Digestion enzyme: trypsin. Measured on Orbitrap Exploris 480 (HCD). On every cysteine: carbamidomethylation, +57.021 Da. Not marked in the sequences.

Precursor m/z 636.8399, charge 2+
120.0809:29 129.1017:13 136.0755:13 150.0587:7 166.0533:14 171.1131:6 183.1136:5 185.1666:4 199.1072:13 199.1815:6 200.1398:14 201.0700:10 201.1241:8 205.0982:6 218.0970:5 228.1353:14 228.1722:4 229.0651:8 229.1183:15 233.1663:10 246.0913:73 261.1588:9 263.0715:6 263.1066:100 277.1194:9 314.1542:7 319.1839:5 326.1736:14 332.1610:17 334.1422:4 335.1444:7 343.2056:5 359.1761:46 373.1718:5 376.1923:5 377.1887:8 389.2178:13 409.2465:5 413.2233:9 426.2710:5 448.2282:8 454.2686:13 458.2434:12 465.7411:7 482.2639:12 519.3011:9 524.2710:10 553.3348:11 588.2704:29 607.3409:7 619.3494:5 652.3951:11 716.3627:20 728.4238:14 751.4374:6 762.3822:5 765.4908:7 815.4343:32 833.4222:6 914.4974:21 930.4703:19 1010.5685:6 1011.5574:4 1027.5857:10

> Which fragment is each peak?
166.0533 = y(1) +M[Oxidation] | 263.1066 = y(2) +P | 376.1923 = y(3) +L | 588.2704 = y(5) +PD | 716.3627 = y(6) +K | 815.4343 = y(7) +V | 914.4974 = y(8) +V | 1027.5857 = y(9) +L | 246.0913 = b(2) +MN | 359.1761 = b(3) +L | 458.2434 = b(4) +V | 343.2056 = b(6)^2+ +VK | 1010.5685 = b(9) +PDL | 199.1072 = y(2)-64 | 524.2710 = y(5)-64 | 751.4374 = y(7)-64 | 229.0651 = b(2)-17 | 218.0970 = a(2) | 200.1398 = internal NL-28 | 201.1241 = internal DL-28 | 228.1353 = internal NL | 228.1722 = internal VK | 229.1183 = internal DL | 326.1736 = internal PDL | 426.2710 = internal NLVV | 454.2686 = internal KPDL

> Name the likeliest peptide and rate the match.
MNLVVKPDLPM[Oxidation]
Posterior probability: 99%

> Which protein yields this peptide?
D-dopachrome decarboxylase (ddt, Q6IQL4), residues 38 to 48.